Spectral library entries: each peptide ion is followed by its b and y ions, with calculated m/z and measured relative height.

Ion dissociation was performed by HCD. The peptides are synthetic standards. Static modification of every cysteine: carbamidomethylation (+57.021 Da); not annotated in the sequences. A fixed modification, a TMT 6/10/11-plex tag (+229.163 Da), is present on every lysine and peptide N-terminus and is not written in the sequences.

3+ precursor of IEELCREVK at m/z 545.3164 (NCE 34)
343.254	19	b1
376.276	63	y1
380.748	9	y4²⁺
460.763	5	y5²⁺
472.297	28	b2
475.344	42	y2
515.781	37	b6²⁺
517.305	100	y6²⁺
580.303	22	b7²⁺
581.826	41	y7²⁺
601.339	77	b3
604.387	44	y3
629.837	10	b8²⁺
646.348	35	y8²⁺
714.424	43	b4
874.454	8	b5

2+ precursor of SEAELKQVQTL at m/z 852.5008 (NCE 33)
132.102	2	y1
233.150	2	y2
317.202	7	b1
361.208	3	y3
446.245	16	b2
517.282	6	b3
558.837	18	b6²⁺
622.866	48	b7²⁺
646.325	16	b4
672.400	63	b8²⁺
736.430	100	b9²⁺
759.409	8	b5
786.953	46	b10²⁺
945.593	10	y6
1058.677	7	y7
1116.667	6	b6
1187.720	4	y8
1244.725	5	b7
1258.757	6	y9
1343.793	5	b8
1387.799	4	y10

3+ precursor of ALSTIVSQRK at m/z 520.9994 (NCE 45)
301.207	41	b1
376.276	64	y1
414.291	28	b2
480.314	4	y6²⁺
501.323	34	b3
602.371	100	b4
630.896	6	y9²⁺
715.455	31	b5
747.467	7	y4
814.524	7	b6
846.536	10	y5
901.556	4	b7
959.620	6	y6
1060.668	6	y7
1147.700	10	y8

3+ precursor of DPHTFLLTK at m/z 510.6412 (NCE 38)
290.158	27	b3²⁺
340.682	34	b4²⁺
345.197	100	b1
376.276	18	y1
414.216	12	b5²⁺
442.250	10	b2
470.758	4	b6²⁺
477.323	46	y2
544.837	1	y7²⁺
579.309	10	b3
590.407	37	y3
680.357	2	b4
703.492	18	y4
827.425	1	b5
850.560	8	y5
951.608	4	y6

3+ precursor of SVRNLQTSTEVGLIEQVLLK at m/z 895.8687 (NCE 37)
286.690	1	b3²⁺
376.276	52	y1
464.282	2	b6²⁺
489.360	47	y2
514.806	2	b7²⁺
558.322	6	b8²⁺
602.444	53	y3
608.846	9	b9²⁺
673.367	65	b10²⁺
686.415	2	b4
701.512	25	y4
722.901	29	b11²⁺
751.412	100	b12²⁺
807.954	54	b13²⁺
829.571	17	y5
864.496	20	b14²⁺
927.557	3	b6
929.018	19	b15²⁺
958.613	24	y6
993.047	15	b16²⁺
1028.605	3	b7
1042.581	5	b17²⁺
1071.698	9	y7
1241.803	4	y9
1340.871	2	y10
1345.727	6	b10
1501.817	2	b12
1614.901	3	b13

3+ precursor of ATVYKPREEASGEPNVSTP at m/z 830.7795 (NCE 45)
116.071	100	y1
217.118	21	y2
301.207	31	b1
402.255	27	b2
501.323	24	b3
511.326	29	b5²⁺
637.903	3	b7²⁺
664.387	13	b4
702.424	3	b8²⁺
766.945	11	b9²⁺
802.464	3	b10²⁺
845.980	11	b11²⁺
874.491	20	b12²⁺
939.012	38	b13²⁺
987.538	3	b14²⁺
1021.645	12	b5
1044.560	17	b15²⁺
1045.042	15	y17²⁺

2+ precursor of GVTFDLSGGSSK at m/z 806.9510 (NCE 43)
287.192	63	b1
376.276	51	y1
386.260	54	b2
463.308	19	y2
487.308	38	b3
607.361	14	y4
634.376	16	b4
664.383	20	y5
749.403	100	b5
751.415	35	y6
862.487	21	b6
864.499	26	y7
979.526	8	y8

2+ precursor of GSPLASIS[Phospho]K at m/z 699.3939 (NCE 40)
287.192	47	b1
374.224	100	b2
376.276	64	y1
584.361	53	b4
655.398	54	b5
742.430	35	b6
855.514	14	b7

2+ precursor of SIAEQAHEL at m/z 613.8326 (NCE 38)
132.102	2	y1
261.145	2	y2
317.202	12	b1
398.203	29	y3
430.286	20	b2
469.241	5	y4
483.764	35	b7²⁺
501.323	34	b3
548.285	26	b8²⁺
597.299	1	y5
630.366	51	b4
758.425	81	b5
829.462	100	b6
966.521	1	b7

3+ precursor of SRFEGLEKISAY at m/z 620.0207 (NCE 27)
182.081	50	y1
237.155	15	b2²⁺
253.118	26	y2
310.690	9	b3²⁺
340.150	15	y3
375.211	100	b4²⁺
403.722	9	b5²⁺
460.264	21	b6²⁺
524.785	68	b7²⁺
703.414	50	b8²⁺
759.956	62	b9²⁺
810.492	47	y5
838.990	47	b11²⁺
939.535	26	y6
1109.640	50	y8